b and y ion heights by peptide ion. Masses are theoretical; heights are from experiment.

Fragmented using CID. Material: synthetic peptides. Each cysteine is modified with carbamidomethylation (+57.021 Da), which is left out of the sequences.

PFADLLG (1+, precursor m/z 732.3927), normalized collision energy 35
245.128 3 b(2)+
316.166 7 b(3)+
431.193 37 b(4)+
488.271 1 y(5)+
544.277 48 b(5)+
635.340 2 y(6)+
657.361 100 b(6)+

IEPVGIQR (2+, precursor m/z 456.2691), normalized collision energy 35
243.134 35 b(2)+
335.206 100 y(6)++
399.727 2 y(7)++
439.255 3 b(4)+
473.283 7 y(4)+
572.352 1 y(5)+
669.404 80 y(6)+

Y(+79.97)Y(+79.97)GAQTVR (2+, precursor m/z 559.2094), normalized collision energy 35
175.119 21 y(1)+
274.187 22 y(2)+
316.180 8 y(6)++
375.235 81 y(3)+
437.695 4 y(7)++
487.067 70 b(2)+
503.294 48 y(4)+
544.088 47 b(3)+
574.331 17 y(5)+
615.125 31 b(4)+
631.352 100 y(6)+
743.184 37 b(5)+
844.231 10 b(6)+
874.382 11 y(7)+
943.300 20 b(7)+

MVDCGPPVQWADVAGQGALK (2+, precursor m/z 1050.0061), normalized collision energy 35
388.255 14 y(4)+
506.174 5 b(4)+
516.314 5 y(5)+
563.195 12 b(5)+
573.336 42 y(6)+
644.373 51 y(7)+
660.248 5 b(6)+
720.386 2 y(14)++
743.441 33 y(8)+
757.301 5 b(7)+
768.912 100 y(15)++
797.423 21 y(16)++
856.369 44 b(8)+
858.468 47 y(9)+
877.438 65 y(17)++
929.505 44 y(10)+
934.952 60 y(18)++
984.428 37 b(9)+
1115.584 74 y(11)+
1170.507 16 b(10)+
1241.544 21 b(11)+
1243.643 67 y(12)+
1342.711 5 y(13)+
1356.571 14 b(12)+
1439.764 23 y(14)+
1455.640 30 b(13)+
1526.677 23 b(14)+
1536.817 37 y(15)+
1583.698 5 b(15)+
1593.838 26 y(16)+
1711.757 12 b(16)+
1839.815 5 b(18)+

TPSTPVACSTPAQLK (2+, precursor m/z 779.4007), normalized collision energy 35
260.197 2 y(2)+
286.140 2 b(3)+
387.187 11 b(4)+
388.255 3 y(3)+
459.293 2 y(4)+
484.240 1 b(5)+
556.345 30 y(5)+
583.309 5 b(6)+
586.311 37 y(11)++
636.834 12 y(12)++
654.346 3 b(7)+
657.393 11 y(6)+
680.350 4 y(13)++
728.877 14 y(14)++
744.425 19 y(7)+
814.376 2 b(8)+
901.408 4 b(9)+
904.456 19 y(8)+
975.493 30 y(9)+
1002.456 10 b(10)+
1074.561 5 y(10)+
1170.546 3 b(12)+
1171.614 100 y(11)+
1272.662 5 y(12)+
1298.604 5 b(13)+
1359.694 7 y(13)+
1411.689 4 b(14)+